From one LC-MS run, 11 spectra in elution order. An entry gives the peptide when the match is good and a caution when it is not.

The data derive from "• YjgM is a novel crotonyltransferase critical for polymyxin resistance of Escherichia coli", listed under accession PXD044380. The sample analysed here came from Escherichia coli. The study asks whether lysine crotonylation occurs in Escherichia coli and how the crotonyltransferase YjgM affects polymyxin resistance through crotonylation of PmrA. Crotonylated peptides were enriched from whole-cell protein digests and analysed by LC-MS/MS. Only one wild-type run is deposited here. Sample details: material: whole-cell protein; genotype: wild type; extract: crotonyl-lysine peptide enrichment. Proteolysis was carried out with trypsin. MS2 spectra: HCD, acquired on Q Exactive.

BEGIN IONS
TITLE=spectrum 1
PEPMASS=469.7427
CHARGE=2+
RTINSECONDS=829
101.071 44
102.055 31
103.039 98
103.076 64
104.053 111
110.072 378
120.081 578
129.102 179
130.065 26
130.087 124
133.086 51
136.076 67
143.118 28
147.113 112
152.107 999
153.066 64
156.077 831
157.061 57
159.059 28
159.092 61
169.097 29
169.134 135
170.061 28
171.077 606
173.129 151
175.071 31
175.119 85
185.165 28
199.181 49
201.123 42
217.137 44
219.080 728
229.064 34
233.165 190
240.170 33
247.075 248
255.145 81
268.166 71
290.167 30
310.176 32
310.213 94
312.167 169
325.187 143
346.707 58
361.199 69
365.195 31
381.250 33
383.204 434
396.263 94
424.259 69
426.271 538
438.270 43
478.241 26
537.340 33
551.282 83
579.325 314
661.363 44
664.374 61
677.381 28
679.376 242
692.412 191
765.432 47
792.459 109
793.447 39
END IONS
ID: DMLK(cr)AGVH
Match confidence: fairly high
Alternative assignments: none
What each peak is: 104.053 is imm(M), 110.072 is imm(H), 156.077 is y1, 219.080 is a2, 229.064 is b2-H2O, 247.075 is b2, 255.145 is y2, 290.167 is y5++, 312.167 is y3, 325.187 is internal K(cr)AG, 346.707 is y6++, 365.195 is y4-H2O, 381.250 is internal LK(cr)A, 383.204 is y4, 424.259 is internal K(cr)AGV, 438.270 is internal LK(cr)AG, 579.325 is y5, 692.412 is y6

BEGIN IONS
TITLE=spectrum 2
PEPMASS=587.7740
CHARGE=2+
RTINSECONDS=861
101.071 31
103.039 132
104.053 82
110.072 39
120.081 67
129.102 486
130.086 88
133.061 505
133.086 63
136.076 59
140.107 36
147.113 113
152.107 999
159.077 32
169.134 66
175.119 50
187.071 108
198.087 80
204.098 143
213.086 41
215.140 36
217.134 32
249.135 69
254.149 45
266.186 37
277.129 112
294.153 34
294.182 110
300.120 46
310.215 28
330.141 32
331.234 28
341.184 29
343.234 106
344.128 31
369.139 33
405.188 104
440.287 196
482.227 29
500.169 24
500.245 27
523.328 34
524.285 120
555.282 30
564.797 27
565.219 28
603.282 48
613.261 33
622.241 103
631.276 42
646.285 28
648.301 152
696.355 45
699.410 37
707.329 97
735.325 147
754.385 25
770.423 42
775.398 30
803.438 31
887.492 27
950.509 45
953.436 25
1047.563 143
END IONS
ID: MPDSSLK(cr)GSAN
Match confidence: low
Alternative assignments: none
What each peak is: 104.053 is imm(M), 133.061 is y1, 187.071 is y2-NH3, 204.098 is y2, 330.141 is y4-H2O, 344.128 is b3, 603.282 is a6, 613.261 is b6-H2O, 631.276 is b6, 953.436 is b9-H2O

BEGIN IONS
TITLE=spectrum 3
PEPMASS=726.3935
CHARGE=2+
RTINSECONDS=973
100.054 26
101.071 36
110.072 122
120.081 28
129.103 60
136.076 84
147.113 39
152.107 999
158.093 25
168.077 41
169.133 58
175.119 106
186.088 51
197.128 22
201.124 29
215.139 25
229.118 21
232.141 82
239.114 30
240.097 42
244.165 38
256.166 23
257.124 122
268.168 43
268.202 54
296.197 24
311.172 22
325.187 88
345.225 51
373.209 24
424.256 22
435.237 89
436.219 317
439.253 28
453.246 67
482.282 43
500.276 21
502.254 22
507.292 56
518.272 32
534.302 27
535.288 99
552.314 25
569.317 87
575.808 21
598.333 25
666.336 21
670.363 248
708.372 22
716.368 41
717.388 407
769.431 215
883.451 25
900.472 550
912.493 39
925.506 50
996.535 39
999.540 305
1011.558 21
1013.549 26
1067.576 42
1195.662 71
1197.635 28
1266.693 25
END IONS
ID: QGAK(cr)VMVTSHLGR
Match confidence: fairly high
Alternative assignments: none
What each peak is: 101.071 is a1, 110.072 is imm(H), 158.093 is a2, 168.077 is b2-H2O, 175.119 is y1, 186.088 is b2, 201.124 is internal VT, 232.141 is y2, 239.114 is b3-H2O, 240.097 is b3-NH3, 257.124 is b3, 268.168 is internal AK(cr), 268.202 is internal K(cr)V-CO, 296.197 is internal K(cr)V, 325.187 is internal GAK(cr), 345.225 is y3, 424.256 is internal GAK(cr)V, 435.237 is b4-H2O, 436.219 is b4-NH3, 453.246 is b4, 482.282 is y4, 500.276 is y9++, 534.302 is b5-H2O, 535.288 is b5-NH3, 552.314 is b5, 569.317 is y5, 598.333 is y10++, 670.363 is y6, 717.388 is precursor-H2O++, 769.431 is y7, 883.451 is y8-NH3, 900.472 is y8, 999.540 is y9, 1195.662 is y10, 1266.693 is y11

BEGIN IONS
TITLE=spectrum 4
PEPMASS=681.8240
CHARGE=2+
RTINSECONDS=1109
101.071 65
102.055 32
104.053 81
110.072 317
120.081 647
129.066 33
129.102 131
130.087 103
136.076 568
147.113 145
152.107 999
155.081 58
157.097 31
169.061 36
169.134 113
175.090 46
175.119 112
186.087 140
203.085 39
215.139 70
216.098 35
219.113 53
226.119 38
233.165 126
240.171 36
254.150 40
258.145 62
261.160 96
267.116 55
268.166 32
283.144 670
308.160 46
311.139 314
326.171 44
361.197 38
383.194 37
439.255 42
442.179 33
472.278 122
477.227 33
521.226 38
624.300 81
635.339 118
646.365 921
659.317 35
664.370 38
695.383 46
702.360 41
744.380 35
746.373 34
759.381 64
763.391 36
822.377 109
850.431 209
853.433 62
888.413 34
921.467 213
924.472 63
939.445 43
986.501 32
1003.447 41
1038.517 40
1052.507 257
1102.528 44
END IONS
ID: FYMASQYK(cr)EK
Match confidence: fairly high
Alternative assignments: none
What each peak is: 101.071 is imm(Q), 102.055 is imm(E), 104.053 is imm(M), 120.081 is imm(F), 129.102 is y1-H2O, 130.087 is y1-NH3, 136.076 is imm(Y), 147.113 is y1, 175.090 is internal MA-CO, 203.085 is internal MA, 216.098 is internal SQ, 258.145 is y2-H2O, 283.144 is a2, 308.160 is internal K(cr)E-H2O, 311.139 is b2, 326.171 is internal K(cr)E, 442.179 is b3, 472.278 is y3, 635.339 is y4, 746.373 is y5-NH3, 763.391 is y5, 850.431 is y6, 921.467 is y7, 1052.507 is y8

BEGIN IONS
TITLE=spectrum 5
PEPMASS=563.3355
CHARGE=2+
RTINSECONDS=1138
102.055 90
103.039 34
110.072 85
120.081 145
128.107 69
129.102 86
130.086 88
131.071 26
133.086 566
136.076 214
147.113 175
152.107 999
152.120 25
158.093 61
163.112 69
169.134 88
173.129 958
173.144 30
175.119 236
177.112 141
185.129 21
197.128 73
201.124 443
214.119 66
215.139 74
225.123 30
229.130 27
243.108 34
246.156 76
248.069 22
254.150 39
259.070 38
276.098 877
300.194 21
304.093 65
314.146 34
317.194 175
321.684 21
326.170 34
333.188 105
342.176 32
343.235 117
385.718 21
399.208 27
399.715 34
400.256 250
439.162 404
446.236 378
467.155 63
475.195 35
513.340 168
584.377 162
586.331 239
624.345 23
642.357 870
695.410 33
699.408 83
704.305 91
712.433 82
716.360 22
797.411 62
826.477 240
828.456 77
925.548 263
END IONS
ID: SIVNQALGK(cr)K
Match confidence: fairly high
Alternative assignments: none
What each peak is: 129.102 is y1-H2O, 130.086 is y1-NH3, 147.113 is y1, 173.129 is a2, 201.124 is b2, 300.194 is b3, 314.146 is internal NQA, 342.176 is internal VNQ, 343.235 is y2, 400.256 is y3, 513.340 is y4, 584.377 is y5, 695.410 is y6-NH3, 712.433 is y6, 826.477 is y7, 925.548 is y8

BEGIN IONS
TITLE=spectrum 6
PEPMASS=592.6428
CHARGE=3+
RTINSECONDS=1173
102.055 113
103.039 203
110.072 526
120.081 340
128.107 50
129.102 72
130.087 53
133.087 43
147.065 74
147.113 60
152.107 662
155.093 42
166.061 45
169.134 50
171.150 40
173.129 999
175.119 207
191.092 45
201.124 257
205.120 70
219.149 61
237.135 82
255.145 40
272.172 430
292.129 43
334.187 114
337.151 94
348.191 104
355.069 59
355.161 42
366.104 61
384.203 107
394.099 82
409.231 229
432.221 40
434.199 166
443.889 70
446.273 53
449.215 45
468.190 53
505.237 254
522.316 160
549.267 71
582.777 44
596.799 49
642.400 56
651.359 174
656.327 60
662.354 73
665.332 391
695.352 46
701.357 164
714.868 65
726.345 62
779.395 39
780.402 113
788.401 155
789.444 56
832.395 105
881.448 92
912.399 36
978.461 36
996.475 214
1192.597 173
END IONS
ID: SLFVHK(cr)DTEELHPR
Match confidence: fairly high
Alternative assignments: none
What each peak is: 102.055 is imm(E), 110.072 is imm(H), 120.081 is imm(F), 173.129 is a2, 175.119 is y1, 201.124 is b2, 205.120 is y3++, 237.135 is internal VH, 255.145 is y2-NH3, 272.172 is y2, 334.187 is internal HK(cr), 348.191 is b3, 384.203 is internal FVH, 409.231 is y3, 432.221 is y7-H2O++, 449.215 is internal HK(cr)D, 522.316 is y4, 596.799 is y9++, 651.359 is y5, 656.327 is y10-H2O++, 665.332 is y10++, 714.868 is y11++, 779.395 is y12-H2O++, 780.402 is y6, 788.401 is y12++, 881.448 is y7, 978.461 is y8-H2O, 996.475 is y8, 1192.597 is y9

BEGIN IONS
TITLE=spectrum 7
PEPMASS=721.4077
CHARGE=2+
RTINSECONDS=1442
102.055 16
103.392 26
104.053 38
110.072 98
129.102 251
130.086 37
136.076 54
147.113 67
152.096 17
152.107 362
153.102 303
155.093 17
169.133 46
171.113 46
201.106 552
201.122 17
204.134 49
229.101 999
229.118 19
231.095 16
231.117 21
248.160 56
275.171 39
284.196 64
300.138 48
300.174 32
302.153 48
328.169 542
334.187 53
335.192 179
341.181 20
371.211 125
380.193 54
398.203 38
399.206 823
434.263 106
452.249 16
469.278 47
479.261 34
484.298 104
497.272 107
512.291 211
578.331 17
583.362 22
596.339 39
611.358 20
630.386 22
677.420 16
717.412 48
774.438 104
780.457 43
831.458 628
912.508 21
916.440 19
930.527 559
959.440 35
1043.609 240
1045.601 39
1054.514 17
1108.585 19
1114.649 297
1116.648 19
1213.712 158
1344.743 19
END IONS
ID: PMVAIVGGSK(cr)VSTK
Match confidence: fairly high
Alternative assignments: none
What each peak is: 104.053 is imm(M), 129.102 is y1-H2O, 130.086 is y1-NH3, 147.113 is y1, 171.113 is internal VA, 201.106 is a2, 229.101 is b2, 231.117 is internal MV, 248.160 is y2, 284.196 is internal VAI, 300.174 is a3, 302.153 is internal MVA, 328.169 is b3, 335.192 is y3, 341.181 is internal GSK(cr), 371.211 is a4, 398.203 is internal GGSK(cr), 399.206 is b4, 434.263 is y4, 484.298 is a5, 512.291 is b5, 583.362 is a6, 611.358 is b6, 630.386 is y5, 717.412 is y6, 774.438 is y7, 831.458 is y8, 912.508 is y9-H2O, 930.527 is y9, 1043.609 is y10, 1114.649 is y11, 1213.712 is y12

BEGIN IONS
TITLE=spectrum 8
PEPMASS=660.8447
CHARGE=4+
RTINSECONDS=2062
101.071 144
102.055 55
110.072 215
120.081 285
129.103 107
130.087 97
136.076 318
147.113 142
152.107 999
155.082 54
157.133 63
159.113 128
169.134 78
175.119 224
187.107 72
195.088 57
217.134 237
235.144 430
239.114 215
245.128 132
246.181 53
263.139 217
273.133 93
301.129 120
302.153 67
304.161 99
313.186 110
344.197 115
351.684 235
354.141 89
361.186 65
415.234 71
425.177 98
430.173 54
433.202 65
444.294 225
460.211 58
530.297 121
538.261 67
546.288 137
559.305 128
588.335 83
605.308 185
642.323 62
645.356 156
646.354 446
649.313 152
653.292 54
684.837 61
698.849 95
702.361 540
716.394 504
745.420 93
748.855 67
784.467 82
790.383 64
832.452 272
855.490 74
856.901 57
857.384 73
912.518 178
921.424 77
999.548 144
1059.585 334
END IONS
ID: THDAIDGKPFSGAVPFGSAK(cr)NDLVK picked at isotope +1
Match confidence: fairly high
Alternative assignments: none
What each peak is: 110.072 is imm(H), 120.081 is imm(F), 129.103 is y1-H2O, 130.087 is y1-NH3, 147.113 is y1, 239.114 is b2, 246.181 is y2, 344.197 is internal VPF, 354.141 is b3, 415.234 is internal AVPF, 425.177 is b4, 538.261 is b5, 588.335 is y5, 649.313 is b13++, 653.292 is b6, 698.849 is b14++, 855.490 is y7, 999.548 is y9

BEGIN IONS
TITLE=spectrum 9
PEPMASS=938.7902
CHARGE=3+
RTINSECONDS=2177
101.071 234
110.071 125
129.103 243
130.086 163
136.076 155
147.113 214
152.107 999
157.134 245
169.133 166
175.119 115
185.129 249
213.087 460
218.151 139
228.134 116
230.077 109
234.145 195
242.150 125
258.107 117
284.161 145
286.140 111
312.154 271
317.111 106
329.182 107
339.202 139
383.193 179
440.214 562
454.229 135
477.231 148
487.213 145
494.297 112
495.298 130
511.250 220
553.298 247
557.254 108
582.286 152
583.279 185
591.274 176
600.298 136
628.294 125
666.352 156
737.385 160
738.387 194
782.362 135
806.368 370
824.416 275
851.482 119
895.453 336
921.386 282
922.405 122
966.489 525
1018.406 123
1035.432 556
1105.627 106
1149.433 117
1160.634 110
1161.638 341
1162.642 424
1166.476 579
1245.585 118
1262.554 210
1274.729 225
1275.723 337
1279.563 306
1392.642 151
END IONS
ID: AIEQDAK(cr)AAP(ox)DVQLLMNDSQNDQSK picked at isotope +1
Match confidence: fairly high
Alternative assignments: none
What each peak is: 101.071 is imm(Q), 129.103 is y1-H2O, 130.086 is y1-NH3, 147.113 is y1, 157.134 is a2, 185.129 is b2, 234.145 is y2, 317.111 is internal NDS, 339.202 is internal AK(cr)A, 383.193 is internal DAK(cr), 454.229 is internal DAK(cr)A, 477.231 is y4, 511.250 is internal QDAK(cr), 557.254 is b5, 591.274 is y5, 600.298 is a6, 628.294 is b6, 806.368 is y7, 824.416 is b7, 895.453 is b8, 921.386 is y8, 966.489 is b9, 1018.406 is y9-NH3, 1035.432 is y9, 1166.476 is y10, 1279.563 is y11, 1392.642 is y12

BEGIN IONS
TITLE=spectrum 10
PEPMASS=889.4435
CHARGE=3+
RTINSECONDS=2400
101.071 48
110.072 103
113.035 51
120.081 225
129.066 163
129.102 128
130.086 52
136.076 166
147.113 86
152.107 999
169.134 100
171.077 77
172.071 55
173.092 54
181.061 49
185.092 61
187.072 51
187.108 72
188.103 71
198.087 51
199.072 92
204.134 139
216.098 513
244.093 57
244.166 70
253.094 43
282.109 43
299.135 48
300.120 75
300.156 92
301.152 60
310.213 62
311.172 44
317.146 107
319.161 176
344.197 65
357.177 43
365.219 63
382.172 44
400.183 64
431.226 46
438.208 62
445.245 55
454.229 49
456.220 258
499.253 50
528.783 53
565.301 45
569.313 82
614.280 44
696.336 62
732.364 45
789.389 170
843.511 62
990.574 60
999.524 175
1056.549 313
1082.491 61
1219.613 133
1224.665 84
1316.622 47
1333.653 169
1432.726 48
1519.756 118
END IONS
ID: TNTTDVATFK(cr)SVNYGPLGYIHN(deam)GK
Match confidence: low
Alternative assignments: none
What each peak is: 110.072 is imm(H), 120.081 is imm(F), 129.102 is y1-H2O, 130.086 is y1-NH3, 136.076 is imm(Y), 147.113 is y1, 173.092 is internal AT, 187.108 is y2-NH3, 188.103 is a2, 198.087 is b2-H2O, 199.072 is b2-NH3, 204.134 is y2, 216.098 is b2, 253.094 is internal HN(deam), 299.135 is b3-H2O, 300.120 is b3-NH3, 301.152 is y3-H2O, 317.146 is b3, 319.161 is y3, 344.197 is internal FK(cr), 400.183 is b4-H2O, 431.226 is internal FK(cr)S, 438.208 is y4-H2O, 445.245 is internal TFK(cr), 456.220 is y4, 528.783 is y10++, 614.280 is b6-H2O, 732.364 is y6, 789.389 is y7, 999.524 is y9, 1056.549 is y10, 1219.613 is y11, 1333.653 is b12, 1432.726 is y13, 1519.756 is y14

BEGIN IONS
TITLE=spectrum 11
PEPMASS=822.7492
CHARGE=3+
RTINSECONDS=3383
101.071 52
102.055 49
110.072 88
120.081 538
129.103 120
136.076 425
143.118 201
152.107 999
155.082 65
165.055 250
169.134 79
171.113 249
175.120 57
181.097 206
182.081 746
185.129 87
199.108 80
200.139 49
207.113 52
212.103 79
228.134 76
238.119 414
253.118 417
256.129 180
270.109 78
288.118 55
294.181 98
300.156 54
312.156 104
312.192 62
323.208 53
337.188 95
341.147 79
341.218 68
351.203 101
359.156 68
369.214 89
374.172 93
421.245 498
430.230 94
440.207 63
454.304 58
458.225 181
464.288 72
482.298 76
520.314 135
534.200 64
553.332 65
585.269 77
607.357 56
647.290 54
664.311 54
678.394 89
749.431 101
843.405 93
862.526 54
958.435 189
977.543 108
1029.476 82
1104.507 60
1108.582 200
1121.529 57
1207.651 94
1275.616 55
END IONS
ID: AVEGTPFEC(cam)LK(cr)DAFVGPTLIAY
Match confidence: low
Alternative assignments: none
What each peak is: 102.055 is imm(E), 120.081 is imm(F), 136.076 is imm(Y), 143.118 is a2, 171.113 is b2, 182.081 is y1, 238.119 is internal GTP-H2O, 253.118 is y2, 256.129 is internal GTP, 270.109 is internal EGT-H2O, 288.118 is internal EGT, 294.181 is internal PTL-H2O, 300.156 is b3, 312.192 is internal PTL, 369.214 is internal GPTL, 374.172 is internal PFE, 430.230 is a5, 458.225 is b5, 534.200 is internal PFEC(cam), 585.269 is internal C(cam)LK(cr)D, 647.290 is internal PFEC(cam)L, 843.405 is internal PFEC(cam)LK(cr), 1104.507 is b10